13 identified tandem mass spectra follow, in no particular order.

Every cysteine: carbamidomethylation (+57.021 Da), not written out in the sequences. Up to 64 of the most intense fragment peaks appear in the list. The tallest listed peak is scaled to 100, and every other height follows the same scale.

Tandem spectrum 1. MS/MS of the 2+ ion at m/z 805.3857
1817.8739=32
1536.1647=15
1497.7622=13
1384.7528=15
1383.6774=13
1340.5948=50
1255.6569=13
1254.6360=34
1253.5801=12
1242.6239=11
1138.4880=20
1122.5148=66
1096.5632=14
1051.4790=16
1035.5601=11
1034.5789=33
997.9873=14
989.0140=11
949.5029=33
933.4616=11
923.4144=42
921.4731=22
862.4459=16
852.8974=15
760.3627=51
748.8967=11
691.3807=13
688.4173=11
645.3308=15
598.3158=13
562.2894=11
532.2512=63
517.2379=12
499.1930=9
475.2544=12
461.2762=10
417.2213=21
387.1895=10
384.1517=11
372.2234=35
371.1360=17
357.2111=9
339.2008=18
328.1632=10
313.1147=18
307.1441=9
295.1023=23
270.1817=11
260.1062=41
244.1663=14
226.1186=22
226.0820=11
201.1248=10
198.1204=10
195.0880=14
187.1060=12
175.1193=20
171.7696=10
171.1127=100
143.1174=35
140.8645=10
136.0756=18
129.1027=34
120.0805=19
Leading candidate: AVVSMAQYDIDNQR
How sure: very strong
Runners-up: -
Explained intensity: 43%
Fragment ions:
- 175.12: y1 +R
- 417.22: y3 +NQ
- 532.25: y4 +D
- 645.33: y5 +I
- 760.36: y6 +D
- 923.41: y7 +Y
- 1051.48: y8 +Q
- 1122.51: y9 +A
- 1253.58: y10 +M
- 1340.59: y11 +S
- 171.11: b2 +AV
- 270.18: b3 +V
- 357.21: b4 +S
- 517.24: y8-H2O 2+
- 339.20: b4-H2O
- 143.12: a2
- 187.11: int. VS
- 136.08: immonium Y

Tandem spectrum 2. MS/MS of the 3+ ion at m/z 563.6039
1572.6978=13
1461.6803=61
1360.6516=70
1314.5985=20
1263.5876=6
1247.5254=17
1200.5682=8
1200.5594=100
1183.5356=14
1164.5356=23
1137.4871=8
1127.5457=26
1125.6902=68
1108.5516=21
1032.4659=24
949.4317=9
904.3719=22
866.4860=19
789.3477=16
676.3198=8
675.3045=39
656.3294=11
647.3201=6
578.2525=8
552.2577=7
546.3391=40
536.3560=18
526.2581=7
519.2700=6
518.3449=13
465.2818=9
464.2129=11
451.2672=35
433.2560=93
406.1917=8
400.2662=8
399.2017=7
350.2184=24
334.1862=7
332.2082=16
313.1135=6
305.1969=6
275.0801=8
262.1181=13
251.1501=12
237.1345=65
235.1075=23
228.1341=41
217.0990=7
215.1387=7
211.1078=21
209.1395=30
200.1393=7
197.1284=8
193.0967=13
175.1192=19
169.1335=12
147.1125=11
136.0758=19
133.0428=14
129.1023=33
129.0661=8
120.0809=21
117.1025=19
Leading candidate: VQFNPAKDNPNSSDR
How sure: very strong
Runners-up: -
Explained intensity: 34%
Fragment ions:
- 175.12: y1 +R
- 464.21: y4 +SSD
- 578.25: y5 +N
- 675.30: y6 +P
- 789.35: y7 +N
- 904.37: y8 +D
- 1032.47: y9 +K
- 552.26: y10 2+ +A
- 1200.56: y11 +P
- 1314.60: y12 +N
- 1461.68: y13 +F
- 228.13: b2 +VQ
- 1183.54: y11-NH3
- 1572.70: y14-NH3
- 211.11: b2-NH3
- 200.14: a2
- 526.26: int. PAKDN
- 120.08: immonium F

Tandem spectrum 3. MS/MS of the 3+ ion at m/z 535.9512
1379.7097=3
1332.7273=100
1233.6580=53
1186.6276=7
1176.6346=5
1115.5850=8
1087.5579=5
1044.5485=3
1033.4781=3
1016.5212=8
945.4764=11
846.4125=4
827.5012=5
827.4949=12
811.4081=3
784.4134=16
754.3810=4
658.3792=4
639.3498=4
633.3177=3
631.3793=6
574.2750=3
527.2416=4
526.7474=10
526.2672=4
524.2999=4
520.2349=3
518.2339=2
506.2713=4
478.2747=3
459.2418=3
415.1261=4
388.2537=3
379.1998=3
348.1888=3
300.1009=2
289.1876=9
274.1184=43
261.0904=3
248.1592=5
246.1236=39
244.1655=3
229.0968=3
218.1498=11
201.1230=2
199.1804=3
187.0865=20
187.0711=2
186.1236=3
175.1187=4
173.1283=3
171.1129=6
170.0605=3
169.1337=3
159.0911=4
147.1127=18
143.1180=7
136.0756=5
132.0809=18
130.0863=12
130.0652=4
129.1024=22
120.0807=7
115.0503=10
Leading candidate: SWVGEQFREVVAAK
How sure: very strong
Runners-up: -
Explained intensity: 59%
Fragment ions:
- 147.11: y1 +K
- 218.15: y2 +A
- 289.19: y3 +A
- 388.25: y4 +V
- 244.17: y5 2+ +V
- 524.30: y9 2+
- 1176.63: y10 +E
- 1233.66: y11 +G
- 1332.73: y12 +V
- 274.12: b2 +SW
- 129.10: y1-H2O
- 130.09: y1-NH3
- 201.12: y2-NH3
- 246.12: a2
- 143.12: int. VA-CO
- 171.11: int. VA
- 187.07: int. GE
- 120.08: immonium F
- 159.09: immonium W

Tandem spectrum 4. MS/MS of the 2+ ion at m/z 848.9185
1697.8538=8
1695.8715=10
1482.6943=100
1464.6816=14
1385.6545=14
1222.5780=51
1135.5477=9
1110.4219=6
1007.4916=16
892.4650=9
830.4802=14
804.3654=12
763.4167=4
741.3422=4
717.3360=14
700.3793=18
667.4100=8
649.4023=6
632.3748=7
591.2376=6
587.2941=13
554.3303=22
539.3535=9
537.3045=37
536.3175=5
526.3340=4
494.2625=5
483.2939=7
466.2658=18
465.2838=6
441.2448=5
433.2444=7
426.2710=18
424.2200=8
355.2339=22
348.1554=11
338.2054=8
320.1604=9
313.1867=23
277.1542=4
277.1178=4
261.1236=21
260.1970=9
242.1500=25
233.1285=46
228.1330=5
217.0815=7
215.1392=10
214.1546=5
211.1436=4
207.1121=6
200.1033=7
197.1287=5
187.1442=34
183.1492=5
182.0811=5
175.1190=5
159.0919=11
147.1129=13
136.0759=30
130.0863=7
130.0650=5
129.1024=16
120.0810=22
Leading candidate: TLPYSQDEMMQIIK
How sure: very strong
Runners-up: -
Explained intensity: 44%
Fragment ions:
- 147.11: y1 +K
- 260.20: y2 +I
- 632.37: y5 +MQI
- 763.42: y6 +M
- 892.47: y7 +E
- 1007.49: y8 +D
- 1135.55: y9 +Q
- 1222.58: y10 +S
- 1385.65: y11 +Y
- 1482.69: y12 +P
- 215.14: b2 +TL
- 129.10: y1-H2O
- 130.09: y1-NH3
- 1464.68: y12-H2O
- 197.13: b2-H2O
- 187.14: a2
- 348.16: int. PYS
- 355.23: int. QII
- 591.24: int. PYSQD
- 136.08: immonium Y

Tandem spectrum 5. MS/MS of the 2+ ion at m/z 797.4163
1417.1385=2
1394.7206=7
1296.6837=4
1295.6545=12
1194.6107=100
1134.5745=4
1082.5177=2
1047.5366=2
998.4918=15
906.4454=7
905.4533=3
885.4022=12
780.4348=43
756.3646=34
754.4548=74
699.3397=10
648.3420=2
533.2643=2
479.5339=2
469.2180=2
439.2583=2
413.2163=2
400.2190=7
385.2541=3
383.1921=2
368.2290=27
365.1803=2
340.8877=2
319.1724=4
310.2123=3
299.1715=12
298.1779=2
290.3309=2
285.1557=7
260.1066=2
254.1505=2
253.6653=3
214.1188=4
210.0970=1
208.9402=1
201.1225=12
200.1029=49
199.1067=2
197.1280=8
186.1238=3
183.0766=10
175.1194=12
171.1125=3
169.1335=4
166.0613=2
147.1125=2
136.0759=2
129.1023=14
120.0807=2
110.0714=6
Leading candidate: AQVTPVLEGPGPEGSR
How sure: very strong
Runners-up: -
Explained intensity: 58%
Fragment ions:
- 175.12: y1 +R
- 319.17: y3 +GS
- 699.34: y7
- 756.36: y8 +G
- 885.40: y9 +E
- 998.49: y10 +L
- 1194.61: y12 +PV
- 1295.65: y13 +T
- 1394.72: y14 +V
- 200.10: b2 +AQ
- 299.17: b3 +V
- 400.22: b4 +T
- 183.08: b2-NH3
- 383.19: b4-NH3
- 169.13: int. PV-CO
- 171.11: int. TP-CO
- 197.13: int. PV
- 199.11: int. TP
- 201.12: int. VT
- 298.18: int. VTP
- 310.21: int. PVL
- 439.26: int. PVLE

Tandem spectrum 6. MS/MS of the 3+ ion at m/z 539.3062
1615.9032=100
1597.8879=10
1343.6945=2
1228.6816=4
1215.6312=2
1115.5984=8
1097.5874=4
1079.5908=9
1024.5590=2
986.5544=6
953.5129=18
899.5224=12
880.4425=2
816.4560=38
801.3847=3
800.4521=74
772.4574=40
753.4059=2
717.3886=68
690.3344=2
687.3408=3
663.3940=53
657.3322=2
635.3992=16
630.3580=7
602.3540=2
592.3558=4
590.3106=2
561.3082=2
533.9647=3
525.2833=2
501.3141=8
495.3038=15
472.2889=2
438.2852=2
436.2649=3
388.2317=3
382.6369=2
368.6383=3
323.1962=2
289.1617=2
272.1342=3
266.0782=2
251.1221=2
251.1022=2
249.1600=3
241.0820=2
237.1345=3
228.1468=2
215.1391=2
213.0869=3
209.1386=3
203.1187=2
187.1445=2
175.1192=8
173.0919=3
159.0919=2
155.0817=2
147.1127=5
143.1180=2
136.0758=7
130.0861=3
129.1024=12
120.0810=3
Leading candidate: RAPIGPAHVSELVNR
How sure: very strong
Runners-up: -
Explained intensity: 82%
Fragment ions:
- 175.12: y1 +R
- 289.16: y2 +N
- 388.23: y3 +V
- 501.31: y4 +L
- 630.36: y5 +E
- 717.39: y6 +S
- 816.46: y7 +V
- 953.51: y8 +H
- 1024.56: y9 +A
- 561.31: y10 2+ +P
- 228.15: b2 +RA
- 438.29: b4 +PI
- 495.30: b5 +G
- 592.36: b6 +P
- 663.39: b7 +A
- 800.45: b8 +H
- 899.52: b9 +V
- 986.55: b10 +S
- 1115.60: b11 +E
- 1228.68: b12 +L
- 272.13: y2-NH3
- 323.20: b7-H2O 2+
- 1097.59: b11-H2O
- 635.40: a7
- 772.46: a8
- 1615.90: p
- 155.08: int. GP
- 209.14: int. HV-CO
- 237.13: int. HV

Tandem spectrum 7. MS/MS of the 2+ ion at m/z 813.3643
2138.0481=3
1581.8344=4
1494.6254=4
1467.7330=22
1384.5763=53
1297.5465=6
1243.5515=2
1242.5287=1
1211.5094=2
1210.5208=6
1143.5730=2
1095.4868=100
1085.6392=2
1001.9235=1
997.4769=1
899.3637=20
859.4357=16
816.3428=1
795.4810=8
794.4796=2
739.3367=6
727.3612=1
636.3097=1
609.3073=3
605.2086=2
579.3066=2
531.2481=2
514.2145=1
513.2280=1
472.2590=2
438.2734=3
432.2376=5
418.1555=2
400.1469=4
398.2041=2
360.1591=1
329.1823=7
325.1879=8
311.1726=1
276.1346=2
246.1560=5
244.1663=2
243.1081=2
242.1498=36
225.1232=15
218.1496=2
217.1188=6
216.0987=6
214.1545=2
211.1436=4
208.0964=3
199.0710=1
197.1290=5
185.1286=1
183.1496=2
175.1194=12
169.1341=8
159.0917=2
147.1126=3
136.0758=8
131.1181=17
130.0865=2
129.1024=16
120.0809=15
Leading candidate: IQSSDPVCCFWAR
How sure: very strong
Runners-up: -
Explained intensity: 66%
Fragment ions:
- 175.12: y1 +R
- 246.16: y2 +A
- 432.24: y3 +W
- 579.31: y4 +F
- 739.34: y5 +C
- 899.36: y6 +C
- 1095.49: y8 +PV
- 1210.52: y9 +D
- 1297.55: y10 +S
- 1384.58: y11 +S
- 242.15: b2 +IQ
- 329.18: b3 +S
- 531.25: b5 +SD
- 727.36: b7 +PV
- 1494.63: y12-H2O
- 225.12: b2-NH3
- 311.17: b3-H2O
- 398.20: b4-H2O
- 513.23: b5-H2O
- 514.21: b5-NH3
- 214.15: a2
- 169.13: int. PV-CO
- 197.13: int. PV
- 216.10: int. QS
- 418.16: int. QSSD
- 120.08: immonium F
- 159.09: immonium W

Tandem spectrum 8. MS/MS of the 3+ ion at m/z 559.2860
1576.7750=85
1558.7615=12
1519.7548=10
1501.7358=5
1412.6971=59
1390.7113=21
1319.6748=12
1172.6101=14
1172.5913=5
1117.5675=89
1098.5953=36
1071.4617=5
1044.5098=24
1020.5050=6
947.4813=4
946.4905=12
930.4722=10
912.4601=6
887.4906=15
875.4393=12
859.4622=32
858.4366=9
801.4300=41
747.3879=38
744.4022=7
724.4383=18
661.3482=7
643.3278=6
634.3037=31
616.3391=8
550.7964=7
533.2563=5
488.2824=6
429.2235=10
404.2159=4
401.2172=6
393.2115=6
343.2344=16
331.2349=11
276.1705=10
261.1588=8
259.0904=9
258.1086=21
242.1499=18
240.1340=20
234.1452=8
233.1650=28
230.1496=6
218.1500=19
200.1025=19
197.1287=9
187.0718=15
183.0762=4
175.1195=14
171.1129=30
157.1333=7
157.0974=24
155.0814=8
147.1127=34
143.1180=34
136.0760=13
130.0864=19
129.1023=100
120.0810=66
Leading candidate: VGEAFKNEPNCVIAK
How sure: very strong
Runners-up: -
Explained intensity: 45%
Fragment ions:
- 147.11: y1 +K
- 218.15: y2 +A
- 331.23: y3 +I
- 801.43: y7
- 401.22: y7 2+
- 930.47: y8 +E
- 1044.51: y9 +N
- 1172.61: y10 +K
- 1319.67: y11 +F
- 1390.71: y12 +A
- 1519.75: y13 +E
- 1576.78: y14 +G
- 157.10: b2 +VG
- 130.09: y1-NH3
- 912.46: y8-H2O
- 1501.74: y13-H2O
- 1558.76: y14-H2O
- 129.10: a2
- 187.07: int. GE
- 258.11: int. GEA
- 276.17: int. FK
- 120.08: immonium F

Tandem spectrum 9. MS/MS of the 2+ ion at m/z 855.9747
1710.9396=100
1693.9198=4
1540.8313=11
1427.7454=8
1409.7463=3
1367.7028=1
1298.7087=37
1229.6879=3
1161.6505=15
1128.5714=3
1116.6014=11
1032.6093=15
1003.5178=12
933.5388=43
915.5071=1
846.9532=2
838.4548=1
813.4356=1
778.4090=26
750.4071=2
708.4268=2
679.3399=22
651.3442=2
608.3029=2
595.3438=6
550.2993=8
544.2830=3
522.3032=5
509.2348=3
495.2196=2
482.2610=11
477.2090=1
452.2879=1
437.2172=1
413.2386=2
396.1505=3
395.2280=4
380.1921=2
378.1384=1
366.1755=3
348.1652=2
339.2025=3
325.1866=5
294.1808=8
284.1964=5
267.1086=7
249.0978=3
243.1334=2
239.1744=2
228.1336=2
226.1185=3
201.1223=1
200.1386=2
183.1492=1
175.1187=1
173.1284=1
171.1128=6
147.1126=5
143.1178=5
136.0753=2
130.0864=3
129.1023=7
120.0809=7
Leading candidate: AVIEHEVPQILSTFK
How sure: very strong
Runners-up: -
Explained intensity: 93%
Fragment ions:
- 147.11: y1 +K
- 294.18: y2 +F
- 395.23: y3 +T
- 482.26: y4 +S
- 595.34: y5 +L
- 708.43: y6 +I
- 933.54: y8 +PQ
- 1032.61: y9 +V
- 1161.65: y10 +E
- 1298.71: y11 +H
- 1427.75: y12 +E
- 1540.83: y13 +I
- 171.11: b2 +AV
- 284.20: b3 +I
- 413.24: b4 +E
- 550.30: b5 +H
- 679.34: b6 +E
- 778.41: b7 +V
- 1003.52: b9 +PQ
- 1116.60: b10 +I
- 1229.69: b11 +L
- 129.10: y1-H2O
- 130.09: y1-NH3
- 1409.75: y12-H2O
- 143.12: a2
- 522.30: a5
- 651.34: a6
- 1710.94: p
- 173.13: int. LS-CO
- 201.12: int. LS
- 226.12: int. PQ
- 243.13: int. IE
- 249.10: int. EH-H2O
- 267.11: int. EH
- 325.19: int. VPQ
- 339.20: int. PQI
- 348.17: int. HEV-H2O
- 366.18: int. HEV
- 378.14: int. EHE-H2O
- 380.19: int. IEH
- 396.15: int. EHE
- 452.29: int. PQIL
- 495.22: int. EHEV
- 509.23: int. IEHE
- 120.08: immonium F

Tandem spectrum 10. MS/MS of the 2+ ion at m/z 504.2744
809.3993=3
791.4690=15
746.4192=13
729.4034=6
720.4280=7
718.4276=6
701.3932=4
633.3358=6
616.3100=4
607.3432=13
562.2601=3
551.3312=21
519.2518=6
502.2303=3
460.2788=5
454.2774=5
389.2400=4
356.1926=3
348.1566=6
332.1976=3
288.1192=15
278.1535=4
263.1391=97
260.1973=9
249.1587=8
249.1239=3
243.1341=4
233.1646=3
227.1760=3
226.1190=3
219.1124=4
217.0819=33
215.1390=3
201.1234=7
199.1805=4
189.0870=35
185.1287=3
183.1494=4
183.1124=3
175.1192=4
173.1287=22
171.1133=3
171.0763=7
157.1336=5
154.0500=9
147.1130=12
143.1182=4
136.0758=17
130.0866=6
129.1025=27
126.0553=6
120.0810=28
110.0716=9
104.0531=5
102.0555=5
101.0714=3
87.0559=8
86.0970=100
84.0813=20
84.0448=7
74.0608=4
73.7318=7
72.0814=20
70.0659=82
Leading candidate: SEALFAELK
How sure: very strong
Runners-up: -
Explained intensity: 44%
Fragment ions:
- 147.11: y1 +K
- 260.20: y2 +L
- 389.24: y3 +E
- 460.28: y4 +A
- 607.34: y5 +F
- 720.43: y6 +L
- 791.47: y7 +A
- 217.08: b2 +SE
- 288.12: b3 +A
- 129.10: y1-H2O
- 130.09: y1-NH3
- 189.09: a2
- 332.20: int. ALF
- 348.16: int. FAE
- 84.04: immonium E-H2O
- 84.08: immonium K-NH3
- 86.10: immonium L/I
- 102.06: immonium E
- 120.08: immonium F

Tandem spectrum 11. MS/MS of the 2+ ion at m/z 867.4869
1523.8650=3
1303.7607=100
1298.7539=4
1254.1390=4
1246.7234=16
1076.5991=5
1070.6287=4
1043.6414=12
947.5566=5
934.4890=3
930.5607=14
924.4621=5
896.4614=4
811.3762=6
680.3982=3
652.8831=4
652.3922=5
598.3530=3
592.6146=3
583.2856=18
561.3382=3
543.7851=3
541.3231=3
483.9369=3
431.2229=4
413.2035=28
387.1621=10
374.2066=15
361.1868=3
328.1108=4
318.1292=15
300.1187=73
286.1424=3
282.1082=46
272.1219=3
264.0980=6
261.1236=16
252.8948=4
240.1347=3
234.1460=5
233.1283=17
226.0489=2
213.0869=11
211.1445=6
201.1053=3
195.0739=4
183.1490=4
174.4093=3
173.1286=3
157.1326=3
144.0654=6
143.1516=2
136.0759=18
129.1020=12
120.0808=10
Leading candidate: (ac)-TSSIPYIGSIINLVSK
How sure: strong
Runners-up: -
Explained intensity: 61%
Fragment ions:
- 234.15: y2 +SK
- 930.56: y9
- 1043.64: y10 +I
- 1303.76: y12 +PY
- 144.07: b1 +(ac)-T
- 318.13: b3 +SS
- 129.10: y1-H2O
- 213.09: b2-H2O
- 300.12: b3-H2O
- 413.20: b4-H2O
- 183.15: int. IP-CO
- 211.14: int. IP
- 233.13: int. PY-CO
- 261.12: int. PY
- 374.21: int. IPY
- 136.08: immonium Y

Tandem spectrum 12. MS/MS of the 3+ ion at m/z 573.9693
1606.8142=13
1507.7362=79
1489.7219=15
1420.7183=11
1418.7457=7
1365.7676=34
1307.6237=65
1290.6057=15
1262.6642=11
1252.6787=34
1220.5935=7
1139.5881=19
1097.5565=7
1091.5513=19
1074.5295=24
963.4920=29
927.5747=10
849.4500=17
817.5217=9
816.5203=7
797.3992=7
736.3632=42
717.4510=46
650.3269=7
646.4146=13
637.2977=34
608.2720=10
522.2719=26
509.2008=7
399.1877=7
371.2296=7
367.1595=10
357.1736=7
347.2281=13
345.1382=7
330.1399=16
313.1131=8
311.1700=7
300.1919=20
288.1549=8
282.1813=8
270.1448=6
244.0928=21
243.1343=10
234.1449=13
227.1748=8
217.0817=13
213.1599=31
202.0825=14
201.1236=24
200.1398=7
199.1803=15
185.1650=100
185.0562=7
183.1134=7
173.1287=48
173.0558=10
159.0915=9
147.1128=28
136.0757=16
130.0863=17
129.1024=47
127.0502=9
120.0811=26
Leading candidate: LVSLSEQNLVDCSKK
How sure: very strong
Runners-up: -
Explained intensity: 62%
Fragment ions:
- 147.11: y1 +K
- 522.27: y4 +CSK
- 637.30: y5 +D
- 736.36: y6 +V
- 849.45: y7 +L
- 963.49: y8 +N
- 1091.55: y9 +Q
- 1220.59: y10 +E
- 1307.62: y11 +S
- 1420.72: y12 +L
- 1507.74: y13 +S
- 1606.81: y14 +V
- 213.16: b2 +LV
- 300.19: b3 +S
- 129.10: y1-H2O
- 130.09: y1-NH3
- 1074.53: y9-NH3
- 1290.61: y11-NH3
- 1489.72: y13-H2O
- 282.18: b3-H2O
- 185.17: a2
- 173.13: int. SL-CO
- 183.11: int. SL-H2O
- 201.12: int. SL
- 217.08: int. SE
- 270.14: int. SLS-H2O
- 288.15: int. SLS
- 345.14: int. SEQ

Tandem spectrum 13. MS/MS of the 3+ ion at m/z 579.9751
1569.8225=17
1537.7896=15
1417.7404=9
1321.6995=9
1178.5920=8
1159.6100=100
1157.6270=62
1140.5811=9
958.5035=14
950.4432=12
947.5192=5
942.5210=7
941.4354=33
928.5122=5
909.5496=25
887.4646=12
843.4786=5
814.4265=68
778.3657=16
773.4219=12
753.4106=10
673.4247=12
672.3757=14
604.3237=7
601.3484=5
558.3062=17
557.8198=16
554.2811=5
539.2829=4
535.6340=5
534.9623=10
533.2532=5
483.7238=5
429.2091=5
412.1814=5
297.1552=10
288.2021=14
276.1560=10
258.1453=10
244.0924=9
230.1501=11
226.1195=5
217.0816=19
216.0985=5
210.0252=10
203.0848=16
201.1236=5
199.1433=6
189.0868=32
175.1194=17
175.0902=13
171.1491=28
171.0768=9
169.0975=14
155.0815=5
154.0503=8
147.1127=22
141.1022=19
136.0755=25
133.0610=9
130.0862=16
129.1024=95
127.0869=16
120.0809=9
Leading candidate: APTFHHM(ox)QVLVNTVK
How sure: strong
Runners-up: -
Explained intensity: 23%
Fragment ions:
- 147.11: y1 +K
- 673.42: y6
- 1321.70: y11
- 1569.82: y13 +TF
- 169.10: b2 +AP
- 554.28: b5 +TFH
- 483.72: b8 2+ +HM(ox)Q
- 533.25: b9 2+ +V
- 1178.59: b10 +L
- 129.10: y1-H2O
- 130.09: y1-NH3
- 141.10: a2
- 120.08: immonium F

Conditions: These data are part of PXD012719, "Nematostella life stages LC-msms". Material from Nematostella vectensis was analysed. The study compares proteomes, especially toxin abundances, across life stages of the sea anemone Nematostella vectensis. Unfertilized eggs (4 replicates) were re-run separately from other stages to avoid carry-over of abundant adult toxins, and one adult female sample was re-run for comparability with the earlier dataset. Enzymatic digestion was performed using trypsin. Tandem mass spectra were obtained on Q Exactive. These are deconvoluted peaks, so an ion of higher charge, the precursor included, can appear at its 1+ m/z.